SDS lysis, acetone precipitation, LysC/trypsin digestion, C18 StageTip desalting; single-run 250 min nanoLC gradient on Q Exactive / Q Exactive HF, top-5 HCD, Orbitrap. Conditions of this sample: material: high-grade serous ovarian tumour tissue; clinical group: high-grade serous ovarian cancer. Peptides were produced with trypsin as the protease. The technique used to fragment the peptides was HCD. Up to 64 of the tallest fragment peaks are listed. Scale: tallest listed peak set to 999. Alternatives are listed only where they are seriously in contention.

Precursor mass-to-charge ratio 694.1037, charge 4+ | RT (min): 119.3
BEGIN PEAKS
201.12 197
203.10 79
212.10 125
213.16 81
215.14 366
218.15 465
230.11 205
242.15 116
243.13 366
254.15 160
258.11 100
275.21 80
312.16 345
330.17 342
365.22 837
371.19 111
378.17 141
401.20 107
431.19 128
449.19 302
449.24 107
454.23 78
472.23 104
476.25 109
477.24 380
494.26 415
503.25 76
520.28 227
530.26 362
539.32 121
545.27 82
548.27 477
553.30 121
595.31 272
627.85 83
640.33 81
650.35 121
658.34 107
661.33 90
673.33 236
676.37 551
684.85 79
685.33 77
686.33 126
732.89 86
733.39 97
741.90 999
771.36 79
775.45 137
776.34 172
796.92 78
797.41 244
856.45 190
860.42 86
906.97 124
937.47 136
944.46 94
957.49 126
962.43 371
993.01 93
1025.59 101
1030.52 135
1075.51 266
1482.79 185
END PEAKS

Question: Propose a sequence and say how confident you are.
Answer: LEQTVSMATTTQPMTQHLHVTYKK
Reliability: near certain
Close rivals: none in contention

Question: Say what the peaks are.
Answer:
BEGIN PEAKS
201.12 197 ?
203.10 79 ?
212.10 125 ?
213.16 81 ?
215.14 366 a2
218.15 465 ?
230.11 205 ?
242.15 116 ?
243.13 366 b2
254.15 160 ?
258.11 100 ?
275.21 80 y2
312.16 345 ?
330.17 342 ?
365.22 837 ?
371.19 111 b3
378.17 141 ?
401.20 107 ?
431.19 128 ?
449.19 302 ?
449.24 107 ?
454.23 78 b4-H2O
472.23 104 b4
476.25 109 ?
477.24 380 ?
494.26 415 ?
503.25 76 ?
520.28 227 ?
530.26 362 ?
539.32 121 y4
545.27 82 ?
548.27 477 ?
553.30 121 b5-H2O
595.31 272 ?
627.85 83 y10^2
640.33 81 b6-H2O
650.35 121 ?
658.34 107 b6
661.33 90 ?
673.33 236 ?
676.37 551 ?
684.85 79 y11-NH3^2
685.33 77 ?
686.33 126 ?
732.89 86 y12-H2O^2
733.39 97 y12-NH3^2
741.90 999 y12^2
771.36 79 b7-H2O
775.45 137 y6
776.34 172 ?
796.92 78 y13-H2O^2
797.41 244 y13-NH3^2
856.45 190 y14^2
860.42 86 b8
906.97 124 y15^2
937.47 136 ?
944.46 94 ?
957.49 126 y16^2
962.43 371 ?
993.01 93 y17^2
1025.59 101 y8
1030.52 135 ?
1075.51 266 ?
1482.79 185 y12
END PEAKS

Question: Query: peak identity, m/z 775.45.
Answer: mz=775.45; ion=y6; description=the last 6 residues (HVTYKK), charge 1+

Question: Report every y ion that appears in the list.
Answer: y2, y4, y6, y8, y10, y12, y14, y15, y16 and y17.